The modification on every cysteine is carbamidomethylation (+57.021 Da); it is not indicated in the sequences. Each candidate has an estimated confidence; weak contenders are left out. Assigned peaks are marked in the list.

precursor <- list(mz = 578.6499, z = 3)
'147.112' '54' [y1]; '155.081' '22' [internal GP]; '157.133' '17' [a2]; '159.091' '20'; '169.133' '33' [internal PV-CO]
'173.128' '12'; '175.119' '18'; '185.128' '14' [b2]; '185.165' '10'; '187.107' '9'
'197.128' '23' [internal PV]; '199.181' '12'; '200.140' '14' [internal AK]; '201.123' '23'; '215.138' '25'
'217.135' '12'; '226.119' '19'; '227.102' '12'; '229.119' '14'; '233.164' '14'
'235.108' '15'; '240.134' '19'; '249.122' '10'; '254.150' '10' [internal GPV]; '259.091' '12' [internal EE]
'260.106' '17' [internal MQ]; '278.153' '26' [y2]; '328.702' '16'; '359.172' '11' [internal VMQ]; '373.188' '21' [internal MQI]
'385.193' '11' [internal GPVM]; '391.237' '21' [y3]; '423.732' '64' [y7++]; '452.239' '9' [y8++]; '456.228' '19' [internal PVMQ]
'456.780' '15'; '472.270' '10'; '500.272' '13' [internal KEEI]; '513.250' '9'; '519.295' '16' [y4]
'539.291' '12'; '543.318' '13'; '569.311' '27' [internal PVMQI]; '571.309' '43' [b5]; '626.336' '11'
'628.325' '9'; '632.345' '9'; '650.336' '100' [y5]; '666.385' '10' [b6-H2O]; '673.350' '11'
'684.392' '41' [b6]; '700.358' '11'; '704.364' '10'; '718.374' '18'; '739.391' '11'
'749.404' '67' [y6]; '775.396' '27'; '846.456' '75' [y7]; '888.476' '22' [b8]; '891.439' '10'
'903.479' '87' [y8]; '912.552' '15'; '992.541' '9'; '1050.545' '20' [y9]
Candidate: IAKEEIFGPVMQIMK
Estimated confidence: near certain
Mods: none | Calculated mass: 1732.9256 Da | Mass error: +1.3 ppm | Share of listed intensity explained: 66% | Bonds covered: 11 of 14 | Measured neutral mass: 1732.928 Da | Order not shown by the fragments: I1-A2, K3-E5

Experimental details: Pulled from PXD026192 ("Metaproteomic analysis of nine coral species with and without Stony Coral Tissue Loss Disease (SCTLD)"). Recorded for this sample: organism: Meandrina meandrites; material: coral nubbin (tissue with skeleton). Digestion enzyme: trypsin. Instrument used: Orbitrap Fusion Lumos.